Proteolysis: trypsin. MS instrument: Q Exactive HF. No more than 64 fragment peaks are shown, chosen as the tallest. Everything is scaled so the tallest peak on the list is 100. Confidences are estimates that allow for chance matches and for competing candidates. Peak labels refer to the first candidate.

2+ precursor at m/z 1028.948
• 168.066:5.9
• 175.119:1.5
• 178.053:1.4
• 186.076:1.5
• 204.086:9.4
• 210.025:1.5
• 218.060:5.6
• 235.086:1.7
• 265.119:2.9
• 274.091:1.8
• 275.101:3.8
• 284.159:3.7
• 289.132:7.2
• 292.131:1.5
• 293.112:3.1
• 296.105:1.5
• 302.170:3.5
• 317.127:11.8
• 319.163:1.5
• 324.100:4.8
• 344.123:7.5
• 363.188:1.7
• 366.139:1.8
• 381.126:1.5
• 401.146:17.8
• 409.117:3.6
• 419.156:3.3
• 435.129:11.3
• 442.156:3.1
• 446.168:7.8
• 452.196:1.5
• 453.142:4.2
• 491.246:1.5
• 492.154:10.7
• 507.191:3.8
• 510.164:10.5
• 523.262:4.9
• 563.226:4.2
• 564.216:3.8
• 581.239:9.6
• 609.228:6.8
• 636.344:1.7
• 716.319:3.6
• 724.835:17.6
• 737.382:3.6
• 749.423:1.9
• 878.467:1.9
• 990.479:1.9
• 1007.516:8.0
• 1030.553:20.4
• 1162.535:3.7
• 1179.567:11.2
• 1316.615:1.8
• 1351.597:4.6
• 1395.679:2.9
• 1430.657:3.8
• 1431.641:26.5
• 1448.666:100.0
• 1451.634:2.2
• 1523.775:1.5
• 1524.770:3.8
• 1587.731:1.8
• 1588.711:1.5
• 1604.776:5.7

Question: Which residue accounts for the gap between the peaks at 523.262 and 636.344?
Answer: Peak-to-peak difference 113.082; matches leucine or isoleucine (L/I), residue mass 113.084.

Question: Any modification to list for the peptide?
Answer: Yes (carbamidomethylation on C3).

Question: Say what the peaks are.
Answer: y4 at 523.262, y5 +L at 636.344, y6 +L at 749.423, y7 +E at 878.467, y8 +E at 1007.516, y10 +GD at 1179.567, y12 +GD at 1351.597, y13 +P at 1448.666, y13(2+) at 724.835, y15 +GV at 1604.776, b2 +EY at 293.112, b3 +C[Carbamidomethyl] at 453.142, b4 +G at 510.164, b5 +V at 609.228, y8-NH3 at 990.479, y10-NH3 at 1162.535, y13-H2O at 1430.657, y13-NH3 at 1431.641, y13-NH3(2+) at 716.319, y15-NH3 at 1587.731, b2-H2O at 275.101, b3-H2O at 435.129, b4-H2O at 492.154, a2 at 265.119, a5 at 581.239, int C[Carbamidomethyl]G at 218.060, int YC[Carbamidomethyl]-CO at 296.105, int C[Carbamidomethyl]GV at 317.127, int YC[Carbamidomethyl] at 324.100, int PGDGD at 442.156

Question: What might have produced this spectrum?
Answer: EYC[Carbamidomethyl]GVPGDGDEELLRFSN (prob. 0.99)